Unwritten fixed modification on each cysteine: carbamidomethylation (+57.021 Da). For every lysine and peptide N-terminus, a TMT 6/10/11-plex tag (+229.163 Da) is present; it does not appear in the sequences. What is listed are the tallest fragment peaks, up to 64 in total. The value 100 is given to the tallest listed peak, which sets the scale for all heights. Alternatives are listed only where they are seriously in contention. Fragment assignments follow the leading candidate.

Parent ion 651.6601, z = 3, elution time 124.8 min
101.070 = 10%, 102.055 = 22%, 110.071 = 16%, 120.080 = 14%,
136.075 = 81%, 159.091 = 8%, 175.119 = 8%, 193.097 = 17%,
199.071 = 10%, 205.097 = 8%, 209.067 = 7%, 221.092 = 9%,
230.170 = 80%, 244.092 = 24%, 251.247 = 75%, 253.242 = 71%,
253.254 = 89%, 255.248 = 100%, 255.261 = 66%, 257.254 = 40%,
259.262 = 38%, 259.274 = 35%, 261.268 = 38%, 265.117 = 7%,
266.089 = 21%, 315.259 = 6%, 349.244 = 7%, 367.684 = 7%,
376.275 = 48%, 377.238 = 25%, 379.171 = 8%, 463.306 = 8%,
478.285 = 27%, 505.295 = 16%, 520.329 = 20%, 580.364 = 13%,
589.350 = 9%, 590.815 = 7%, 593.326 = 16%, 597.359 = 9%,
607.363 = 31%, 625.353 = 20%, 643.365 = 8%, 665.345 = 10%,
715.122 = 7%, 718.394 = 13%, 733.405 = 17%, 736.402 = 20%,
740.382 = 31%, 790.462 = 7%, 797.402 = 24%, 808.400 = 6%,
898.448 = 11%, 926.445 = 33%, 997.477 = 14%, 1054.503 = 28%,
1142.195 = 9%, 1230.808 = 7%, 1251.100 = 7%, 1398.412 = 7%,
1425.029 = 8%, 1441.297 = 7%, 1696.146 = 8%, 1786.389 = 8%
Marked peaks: 376.275 = y1 +K; 463.306 = y2 +S; 520.329 = y3 +G; 607.363 = y4 +S; 736.402 = y5 +E; 377.238 = b1 +F; 478.285 = b2 +T; 625.353 = b3 +F; 740.382 = b4 +N(deam); 797.402 = b5 +G; 926.445 = b6 +E; 997.477 = b7 +A; 1054.503 = b8 +G; 589.350 = y4-H2O; 718.394 = y5-H2O; 349.244 = a1; 597.359 = a3; 898.448 = a6; 102.055 = imm E; 120.080 = imm F; 136.075 = imm Y; 230.170 = cleaved tag
Rank 1: FTFN(deam)GEAGYESGSK
Probability correct: 99%
Could also be: -
Chemical formula: C82[13C]8H131N17[15N]2O29; Precursor error: +0.8 ppm; Bond coverage: 13 of 13; From protein: Uncharacterized protein (MGAL_10B007857, A0A8B6DKJ4); Location: 132-145; Taxon: Mytilus galloprovincialis; Precursor neutral mass: 1951.958 Da

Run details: Material from Mytilus galloprovincialis was analysed. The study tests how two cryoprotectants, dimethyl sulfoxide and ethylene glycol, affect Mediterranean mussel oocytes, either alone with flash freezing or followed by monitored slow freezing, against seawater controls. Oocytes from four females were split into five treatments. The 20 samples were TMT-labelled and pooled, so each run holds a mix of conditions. Experimental condition: material: oocytes; multiplexed conditions: seawater control, DMSO 1.5 M, ethylene glycol 1.5 M, each cryoprotectant with flash freezing or monitored slow freezing; fraction: 4. Peptides were produced with trypsin as the protease. The peptides were measured on LTQ Orbitrap Elite.